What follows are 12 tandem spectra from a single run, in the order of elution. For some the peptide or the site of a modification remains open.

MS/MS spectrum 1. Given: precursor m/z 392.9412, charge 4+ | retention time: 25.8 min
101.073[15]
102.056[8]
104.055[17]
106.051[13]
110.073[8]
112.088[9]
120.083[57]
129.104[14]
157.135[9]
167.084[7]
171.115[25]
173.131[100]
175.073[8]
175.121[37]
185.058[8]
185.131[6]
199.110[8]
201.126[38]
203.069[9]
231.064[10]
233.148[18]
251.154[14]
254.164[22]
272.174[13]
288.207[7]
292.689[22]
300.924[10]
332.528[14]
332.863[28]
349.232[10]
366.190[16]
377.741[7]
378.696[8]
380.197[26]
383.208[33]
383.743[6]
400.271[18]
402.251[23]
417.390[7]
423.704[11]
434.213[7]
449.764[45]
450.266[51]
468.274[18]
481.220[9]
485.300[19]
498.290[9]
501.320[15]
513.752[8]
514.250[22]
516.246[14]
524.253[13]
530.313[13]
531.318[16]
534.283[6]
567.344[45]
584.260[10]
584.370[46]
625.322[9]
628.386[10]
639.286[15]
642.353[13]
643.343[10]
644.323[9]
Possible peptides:
* IHEIDDDDDTPKR (probable)
Bonds covered: 8 of 12
Peak identities: 102.056 immonium E | 110.073 immonium H | 112.088 immonium R-17 | 175.121 y1 | 251.154 b2 | 366.190 y6^2+ | 380.197 b3 | 400.271 y3 | 423.704 y7^2+ | 481.220 y8^2+ | 501.320 y4

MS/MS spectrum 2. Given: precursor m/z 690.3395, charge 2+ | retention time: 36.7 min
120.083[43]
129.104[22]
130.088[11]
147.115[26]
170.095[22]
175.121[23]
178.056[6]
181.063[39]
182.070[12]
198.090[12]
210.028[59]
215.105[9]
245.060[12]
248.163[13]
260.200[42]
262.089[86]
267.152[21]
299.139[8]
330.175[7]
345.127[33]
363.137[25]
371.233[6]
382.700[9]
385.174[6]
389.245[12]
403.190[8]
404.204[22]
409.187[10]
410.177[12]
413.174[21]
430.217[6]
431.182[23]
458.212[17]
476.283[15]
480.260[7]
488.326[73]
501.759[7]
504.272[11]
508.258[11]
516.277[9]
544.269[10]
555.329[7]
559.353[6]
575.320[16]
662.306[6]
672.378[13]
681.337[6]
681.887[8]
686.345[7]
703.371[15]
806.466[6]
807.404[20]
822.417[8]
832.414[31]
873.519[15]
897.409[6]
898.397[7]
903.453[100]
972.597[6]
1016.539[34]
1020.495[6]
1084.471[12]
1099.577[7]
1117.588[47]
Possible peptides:
* NM[+15.9949]TIAEQADEIK at M+1 (confident)
Bonds covered: 9 of 11
Peak identities: 129.104 y1-18 | 130.088 y1-17 | 147.115 y1 | 198.090 b2-64 | 245.060 b2-17 | 260.200 y2 | 262.089 b2 | 299.139 b3-64 | 345.127 b3-18 | 363.137 b3 | 371.233 y3-18 | 389.245 y3 | 458.212 b4-18 | 504.272 y4 | 686.345 y6-17 | 703.371 y6 | 832.414 y7 | 903.453 y8 | 1016.539 y9 | 1099.577 y10-18 | 1117.588 y10

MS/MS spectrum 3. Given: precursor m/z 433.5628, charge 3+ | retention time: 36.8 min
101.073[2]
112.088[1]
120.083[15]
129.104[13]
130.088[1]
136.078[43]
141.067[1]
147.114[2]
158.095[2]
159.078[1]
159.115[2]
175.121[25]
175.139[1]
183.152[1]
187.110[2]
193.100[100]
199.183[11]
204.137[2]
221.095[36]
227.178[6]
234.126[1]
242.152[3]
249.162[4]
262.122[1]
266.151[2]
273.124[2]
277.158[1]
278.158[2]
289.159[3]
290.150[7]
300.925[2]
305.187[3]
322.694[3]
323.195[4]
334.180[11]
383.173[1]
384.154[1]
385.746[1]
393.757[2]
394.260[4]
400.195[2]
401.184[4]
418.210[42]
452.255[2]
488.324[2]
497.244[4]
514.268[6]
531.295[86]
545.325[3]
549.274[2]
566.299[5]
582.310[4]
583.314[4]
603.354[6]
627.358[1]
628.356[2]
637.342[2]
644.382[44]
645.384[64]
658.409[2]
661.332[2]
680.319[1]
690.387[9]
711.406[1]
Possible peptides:
* KAAENFANFTGK at M+1 (probable)
Bonds covered: 7 of 11
Peak identities: 120.083 immonium F | 129.104 y1-18 | 130.088 y1-17 | 147.114 y1 | 187.110 y2-17 | 204.137 y2 | 305.187 y3 | 452.255 y4 | 497.244 b9^2+ | 514.268 b5 | 549.274 y5-17 | 566.299 y5 | 637.342 y6 | 661.332 b6

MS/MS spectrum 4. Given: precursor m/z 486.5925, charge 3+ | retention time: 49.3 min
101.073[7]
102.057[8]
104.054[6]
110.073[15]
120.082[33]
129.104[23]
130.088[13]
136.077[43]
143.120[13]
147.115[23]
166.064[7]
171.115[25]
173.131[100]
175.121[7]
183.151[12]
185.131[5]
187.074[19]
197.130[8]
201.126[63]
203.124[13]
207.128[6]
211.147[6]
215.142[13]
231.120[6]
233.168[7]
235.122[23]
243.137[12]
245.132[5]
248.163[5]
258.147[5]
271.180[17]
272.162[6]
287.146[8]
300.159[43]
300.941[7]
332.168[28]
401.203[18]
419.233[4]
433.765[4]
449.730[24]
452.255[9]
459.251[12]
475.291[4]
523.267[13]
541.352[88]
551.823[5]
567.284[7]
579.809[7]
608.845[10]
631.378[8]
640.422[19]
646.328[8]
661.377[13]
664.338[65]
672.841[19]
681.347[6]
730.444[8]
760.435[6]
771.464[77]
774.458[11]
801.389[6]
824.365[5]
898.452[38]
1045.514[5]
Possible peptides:
* LGELFPHPN[+0.9840]GFTK (confident)
Bonds covered: 11 of 12
Peak identities: 102.057 immonium E | 110.073 immonium H | 120.082 immonium F | 129.104 y1-18 | 130.088 y1-17 | 143.120 a2 | 147.115 y1 | 171.115 b2 | 248.163 y2 | 272.162 a3 | 300.159 b3 | 401.203 y7^2+ | 449.730 y8^2+ | 452.255 y4 | 523.267 y9^2+ | 567.284 y5 | 579.809 y10^2+ | 646.328 y6-18 | 664.338 y6 | 672.841 y12^2+ | 898.452 y8 | 1045.514 y9

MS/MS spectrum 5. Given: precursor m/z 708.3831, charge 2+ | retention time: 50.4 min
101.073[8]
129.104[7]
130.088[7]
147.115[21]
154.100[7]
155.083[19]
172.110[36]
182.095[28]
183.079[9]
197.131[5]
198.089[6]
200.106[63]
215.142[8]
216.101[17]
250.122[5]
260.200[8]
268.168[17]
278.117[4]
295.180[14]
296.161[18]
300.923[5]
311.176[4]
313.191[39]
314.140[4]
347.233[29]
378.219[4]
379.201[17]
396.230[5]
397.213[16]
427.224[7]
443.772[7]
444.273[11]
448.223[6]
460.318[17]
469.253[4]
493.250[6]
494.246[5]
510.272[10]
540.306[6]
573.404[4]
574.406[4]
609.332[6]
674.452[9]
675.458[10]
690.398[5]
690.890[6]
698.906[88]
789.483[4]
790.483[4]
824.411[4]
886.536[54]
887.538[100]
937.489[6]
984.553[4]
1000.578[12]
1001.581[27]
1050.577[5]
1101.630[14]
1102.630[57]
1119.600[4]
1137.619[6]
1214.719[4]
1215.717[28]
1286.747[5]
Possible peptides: unidentified

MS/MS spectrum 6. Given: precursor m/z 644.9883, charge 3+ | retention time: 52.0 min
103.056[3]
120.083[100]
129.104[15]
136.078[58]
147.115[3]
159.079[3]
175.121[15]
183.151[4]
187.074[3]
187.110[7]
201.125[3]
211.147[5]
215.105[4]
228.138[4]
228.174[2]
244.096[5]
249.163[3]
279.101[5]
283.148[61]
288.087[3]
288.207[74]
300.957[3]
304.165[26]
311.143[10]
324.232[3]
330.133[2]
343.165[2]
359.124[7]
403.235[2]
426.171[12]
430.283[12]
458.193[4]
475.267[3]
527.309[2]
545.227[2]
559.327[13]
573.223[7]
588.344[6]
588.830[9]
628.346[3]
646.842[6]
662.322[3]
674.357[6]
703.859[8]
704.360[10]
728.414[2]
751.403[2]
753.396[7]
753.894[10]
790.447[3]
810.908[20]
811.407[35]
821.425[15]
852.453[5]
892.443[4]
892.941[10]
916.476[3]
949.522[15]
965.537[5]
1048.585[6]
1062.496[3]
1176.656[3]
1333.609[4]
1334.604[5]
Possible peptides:
* FYDVDDGAVKFDGVDIR at M+2 (confident)
Bonds covered: 13 of 16
Peak identities: 120.083 immonium F | 136.078 immonium Y | 175.121 y1 | 187.110 int. DV-28 | 215.105 int. DV | 228.138 int. GAV | 228.174 int. VK | 244.096 int. DGA | 279.101 int. YD | 283.148 a2 | 288.087 int. DDG | 288.207 y2 | 311.143 b2 | 330.133 int. DVD | 343.165 int. DGAV | 359.124 int. DDGA | 403.235 y3 | 426.171 b3 | 475.267 y8^2+ | 559.327 y5 | 588.830 y11^2+ | 674.357 y6 | 703.859 y13^2+ | 704.360 y13^2+ isotope | 753.396 y14^2+ | 753.894 y14^2+ isotope | 810.908 y15^2+ | 811.407 y15^2+ isotope | 821.425 y7 | 892.443 y16^2+ | 892.941 y16^2+ isotope | 949.522 y8 | 1048.585 y9 | 1176.656 y11

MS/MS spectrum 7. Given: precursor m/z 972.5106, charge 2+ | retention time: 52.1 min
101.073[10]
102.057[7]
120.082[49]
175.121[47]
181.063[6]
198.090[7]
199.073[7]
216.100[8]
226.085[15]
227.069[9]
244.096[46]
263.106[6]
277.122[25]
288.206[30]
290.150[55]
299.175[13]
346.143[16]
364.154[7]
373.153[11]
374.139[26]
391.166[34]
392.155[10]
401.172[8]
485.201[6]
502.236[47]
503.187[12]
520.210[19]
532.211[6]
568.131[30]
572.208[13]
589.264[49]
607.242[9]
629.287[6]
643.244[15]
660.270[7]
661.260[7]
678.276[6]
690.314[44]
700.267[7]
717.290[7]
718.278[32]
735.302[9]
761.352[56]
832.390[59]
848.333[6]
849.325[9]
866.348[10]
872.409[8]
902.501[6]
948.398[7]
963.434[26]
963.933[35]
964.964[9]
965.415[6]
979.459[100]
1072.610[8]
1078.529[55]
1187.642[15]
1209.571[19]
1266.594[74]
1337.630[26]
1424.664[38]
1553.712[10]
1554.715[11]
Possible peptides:
* AAEELDKN[+0.9840]GISAEVLDLR (likely)
Peak identities: 102.057 immonium E | 175.121 y1 | 288.206 y2 | 401.172 b4 | 629.287 b6 | 872.409 b8 | 902.501 y8 | 1072.610 y10 | 1187.642 y11

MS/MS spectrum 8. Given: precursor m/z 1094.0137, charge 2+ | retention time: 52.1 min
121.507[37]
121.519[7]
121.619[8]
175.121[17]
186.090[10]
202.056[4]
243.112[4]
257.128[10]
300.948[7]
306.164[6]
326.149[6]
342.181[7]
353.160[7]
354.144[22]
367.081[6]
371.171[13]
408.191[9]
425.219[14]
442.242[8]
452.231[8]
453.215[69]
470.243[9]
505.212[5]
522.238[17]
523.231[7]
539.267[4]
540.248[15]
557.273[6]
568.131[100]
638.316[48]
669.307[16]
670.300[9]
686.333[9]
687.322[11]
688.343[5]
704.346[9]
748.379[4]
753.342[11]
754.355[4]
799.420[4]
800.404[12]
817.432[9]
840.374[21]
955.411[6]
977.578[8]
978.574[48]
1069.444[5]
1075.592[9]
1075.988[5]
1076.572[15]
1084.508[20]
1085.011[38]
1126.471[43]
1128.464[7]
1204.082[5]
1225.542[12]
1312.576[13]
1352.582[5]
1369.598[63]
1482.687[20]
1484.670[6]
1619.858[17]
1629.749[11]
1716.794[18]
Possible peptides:
* QGANVSFIGSVGNDSN[+0.9840]GQFMR at M+1 (probable)
Bonds covered: 17 of 20
Peak identities: 175.121 y1 | 186.090 b2 | 243.112 int. GAN | 257.128 b3 | 306.164 y2 | 342.181 int. GANV | 353.160 b4-18 | 354.144 b4-17 | 371.171 b4 | 452.231 b5-18 | 453.215 b5-17 | 470.243 b5 | 539.267 b6-18 | 540.248 b6-17 | 557.273 b6 | 638.316 y5 | 686.333 b7-18 | 687.322 b7-17 | 704.346 b7 | 753.342 y6 | 799.420 b8-18 | 800.404 b8-17 | 817.432 b8 | 840.374 y7 | 955.411 y8 | 1069.444 y9 | 1084.508 prec-18^2+ | 1085.011 prec-17^2+ | 1126.471 y10 | 1225.542 y11 | 1312.576 y12 | 1352.582 y13-17 | 1369.598 y13 | 1482.687 y14 | 1629.749 y15 | 1716.794 y16

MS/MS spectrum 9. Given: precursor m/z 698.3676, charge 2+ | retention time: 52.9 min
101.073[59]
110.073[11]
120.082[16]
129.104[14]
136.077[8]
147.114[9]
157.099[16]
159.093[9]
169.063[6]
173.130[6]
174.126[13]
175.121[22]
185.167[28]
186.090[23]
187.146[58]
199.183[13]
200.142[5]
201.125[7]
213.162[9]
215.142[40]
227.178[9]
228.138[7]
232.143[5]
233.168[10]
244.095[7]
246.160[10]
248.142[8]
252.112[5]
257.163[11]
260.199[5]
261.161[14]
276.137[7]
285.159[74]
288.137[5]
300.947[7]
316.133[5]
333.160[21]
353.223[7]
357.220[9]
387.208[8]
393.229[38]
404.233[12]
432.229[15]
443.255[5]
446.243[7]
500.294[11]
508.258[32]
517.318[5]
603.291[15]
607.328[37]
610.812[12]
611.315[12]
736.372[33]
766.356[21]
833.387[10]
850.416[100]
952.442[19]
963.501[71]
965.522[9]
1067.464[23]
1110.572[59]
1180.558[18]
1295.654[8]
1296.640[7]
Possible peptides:
* VGQFLNEVDFAR at M+1 (confident)
Bonds covered: 11 of 11
Peak identities: 101.073 immonium Q | 120.082 immonium F | 129.104 a2 | 157.099 b2 | 175.121 y1 | 186.090 int. GQ | 200.142 int. LN-28 | 228.138 int. LN | 233.168 int. FL-28 | 244.095 int. NE | 246.160 y2 | 248.142 int. QF-28 | 257.163 a3 | 261.161 int. FL | 276.137 int. QF | 285.159 b3 | 333.160 int. GQF | 393.229 y3 | 404.233 a4 | 432.229 b4 | 446.243 int. GQFL | 508.258 y4 | 607.328 y5 | 610.812 y10-18^2+ | 611.315 y10-18^2+ isotope | 736.372 y6 | 833.387 y7-17 | 850.416 y7 | 963.501 y8 | 1110.572 y9 | 1295.654 y11

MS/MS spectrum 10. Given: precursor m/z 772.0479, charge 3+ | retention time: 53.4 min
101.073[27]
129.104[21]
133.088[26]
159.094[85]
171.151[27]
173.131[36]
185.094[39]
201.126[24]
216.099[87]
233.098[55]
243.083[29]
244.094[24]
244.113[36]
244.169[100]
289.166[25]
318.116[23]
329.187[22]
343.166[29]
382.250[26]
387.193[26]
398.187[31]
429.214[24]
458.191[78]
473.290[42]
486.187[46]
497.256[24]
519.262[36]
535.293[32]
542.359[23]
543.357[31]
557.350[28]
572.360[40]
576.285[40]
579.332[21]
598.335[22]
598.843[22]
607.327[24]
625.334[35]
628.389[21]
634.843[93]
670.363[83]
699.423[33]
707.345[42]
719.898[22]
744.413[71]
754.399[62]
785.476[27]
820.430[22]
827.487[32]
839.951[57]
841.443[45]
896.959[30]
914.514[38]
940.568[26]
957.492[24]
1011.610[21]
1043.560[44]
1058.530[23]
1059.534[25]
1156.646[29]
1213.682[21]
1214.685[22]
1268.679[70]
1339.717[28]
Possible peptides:
* EMGWQDQVAPLTHIGDYQPK at M+1 (confident)
Bonds covered: 10 of 19
Peak identities: 101.073 immonium Q | 129.104 y1-18 | 159.094 immonium W | 233.098 a2 | 243.083 b2-18 | 244.169 y2 | 318.116 b3 | 343.166 int. DQV | 486.187 b4-18 | 535.293 y4 | 634.843 y11^2+ | 670.363 y12^2+ | 707.345 y6 | 719.898 y13^2+ | 820.430 y7 | 841.443 y15^2+ | 896.959 y16-17^2+ | 957.492 y8 | 1268.679 y11 | 1339.717 y12

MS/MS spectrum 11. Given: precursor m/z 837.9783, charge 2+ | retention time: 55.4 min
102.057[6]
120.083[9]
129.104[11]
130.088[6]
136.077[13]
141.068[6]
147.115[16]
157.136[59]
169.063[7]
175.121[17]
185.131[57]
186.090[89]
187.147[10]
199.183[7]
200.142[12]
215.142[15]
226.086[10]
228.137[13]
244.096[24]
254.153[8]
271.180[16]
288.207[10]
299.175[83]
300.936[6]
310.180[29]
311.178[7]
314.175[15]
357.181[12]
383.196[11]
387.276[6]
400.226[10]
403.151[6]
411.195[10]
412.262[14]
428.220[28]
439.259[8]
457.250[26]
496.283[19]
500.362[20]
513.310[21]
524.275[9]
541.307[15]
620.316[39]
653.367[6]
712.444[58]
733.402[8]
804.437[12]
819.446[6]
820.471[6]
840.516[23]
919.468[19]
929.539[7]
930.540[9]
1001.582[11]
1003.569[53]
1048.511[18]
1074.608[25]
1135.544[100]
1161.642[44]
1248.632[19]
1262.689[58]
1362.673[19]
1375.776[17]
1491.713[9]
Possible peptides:
* ANILTSAYQPDLVIR at M+1 (confident)
Bonds covered: 11 of 14
Peak identities: 136.077 immonium Y | 169.063 b2-17 | 175.121 y1 | 186.090 b2 | 187.147 int. LT-28 | 200.142 int. NI-28 | 215.142 int. LT | 228.137 int. NI | 271.180 a3 | 288.207 y2 | 299.175 b3 | 387.276 y3 | 412.262 b4 | 496.283 b5-17 | 500.362 y4 | 513.310 b5 | 653.367 b7-18 | 712.444 y6 | 1003.569 y8 | 1074.608 y9 | 1161.642 y10 | 1262.689 y11 | 1375.776 y12

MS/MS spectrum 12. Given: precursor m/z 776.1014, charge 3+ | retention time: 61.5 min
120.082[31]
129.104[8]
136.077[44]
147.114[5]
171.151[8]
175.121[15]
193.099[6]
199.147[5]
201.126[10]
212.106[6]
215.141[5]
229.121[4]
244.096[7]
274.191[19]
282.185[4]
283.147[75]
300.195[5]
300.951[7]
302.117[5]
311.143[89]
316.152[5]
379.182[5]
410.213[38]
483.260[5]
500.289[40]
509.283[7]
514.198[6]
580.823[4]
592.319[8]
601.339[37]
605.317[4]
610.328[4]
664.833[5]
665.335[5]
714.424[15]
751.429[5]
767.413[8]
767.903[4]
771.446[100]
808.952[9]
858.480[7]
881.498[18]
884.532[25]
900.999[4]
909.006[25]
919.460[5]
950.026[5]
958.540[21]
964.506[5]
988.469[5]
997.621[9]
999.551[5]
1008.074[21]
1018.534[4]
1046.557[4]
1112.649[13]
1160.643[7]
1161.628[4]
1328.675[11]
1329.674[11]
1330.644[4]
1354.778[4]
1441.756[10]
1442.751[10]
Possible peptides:
* YFVVTVDFNKDLIGLTPEVR at M+1 (confident)
Bonds covered: 16 of 19
Peak identities: 120.082 immonium F | 136.077 immonium Y | 171.151 int. VV-28 | 175.121 y1 | 199.147 int. VV | 201.126 int. VT | 215.141 int. LT | 229.121 int. DL | 274.191 y2 | 282.185 int. VVT-18 | 283.147 a2 | 300.195 int. VVT | 311.143 b2 | 316.152 int. TVD | 410.213 b3 | 483.260 y4-17 | 500.289 y4 | 509.283 b4 | 592.319 b5-18 | 601.339 y5 | 610.328 b5 | 664.833 b11^2+ | 665.335 b11^2+ isotope | 714.424 y6 | 751.429 y13^2+ | 771.446 y7 | 808.952 y14^2+ | 858.480 y15^2+ | 884.532 y8 | 909.006 y16^2+ | 950.026 y17-17^2+ | 958.540 y17^2+ | 997.621 y9 | 1008.074 y18^2+ | 1112.649 y10 | 1328.675 b11 | 1329.674 b11 isotope | 1354.778 y12 | 1441.756 b12 | 1442.751 b12 isotope

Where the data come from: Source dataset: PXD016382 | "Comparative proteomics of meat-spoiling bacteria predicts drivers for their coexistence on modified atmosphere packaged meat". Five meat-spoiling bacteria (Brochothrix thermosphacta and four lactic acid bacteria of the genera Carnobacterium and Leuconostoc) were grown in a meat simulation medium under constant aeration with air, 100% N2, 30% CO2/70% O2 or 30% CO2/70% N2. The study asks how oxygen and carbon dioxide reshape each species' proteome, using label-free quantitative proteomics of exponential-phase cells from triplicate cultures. The digest was prepared with trypsin. Spectra were recorded on Q Exactive HF-X using HCD fragmentation.